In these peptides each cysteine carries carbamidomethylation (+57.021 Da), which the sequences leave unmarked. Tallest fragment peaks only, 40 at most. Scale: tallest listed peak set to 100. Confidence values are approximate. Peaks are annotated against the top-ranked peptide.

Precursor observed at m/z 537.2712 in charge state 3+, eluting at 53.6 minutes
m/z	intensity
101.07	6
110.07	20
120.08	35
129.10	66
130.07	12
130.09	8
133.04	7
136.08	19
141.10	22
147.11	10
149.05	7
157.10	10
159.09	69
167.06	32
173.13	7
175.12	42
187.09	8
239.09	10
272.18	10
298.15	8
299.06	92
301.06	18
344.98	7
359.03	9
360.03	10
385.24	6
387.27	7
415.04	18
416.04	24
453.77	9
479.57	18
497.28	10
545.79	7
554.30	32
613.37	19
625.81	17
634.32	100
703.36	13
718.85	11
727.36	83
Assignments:
m/z 175.12: y1 +R
m/z 387.27: y3 +LV
m/z 613.37: y5 +PE
m/z 453.77: y7++ +HR
m/z 497.28: y8++ +S
m/z 554.30: y9++ +N
m/z 634.32: y10++ +C
m/z 727.36: y11++ +W
m/z 157.10: b1 +(+43.01)-L
m/z 545.79: y9-NH3++
m/z 625.81: y10-NH3++
m/z 718.85: y11-NH3++
m/z 129.10: a1
m/z 110.07: immonium H
m/z 133.04: immonium C(cam)
m/z 159.09: immonium W
Top hit: (+43.01)-LWCNSHRPELVR 0.99
Order not fixed by the main ion series: H6-R7, P8-E9, L10-V11

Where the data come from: This one is from Homo sapiens. Recorded for this sample: material: liver tissue; method: LC-MS/MS, Q Exactive HF. Protein cleavage by trypsin. The method of fragmentation was HCD.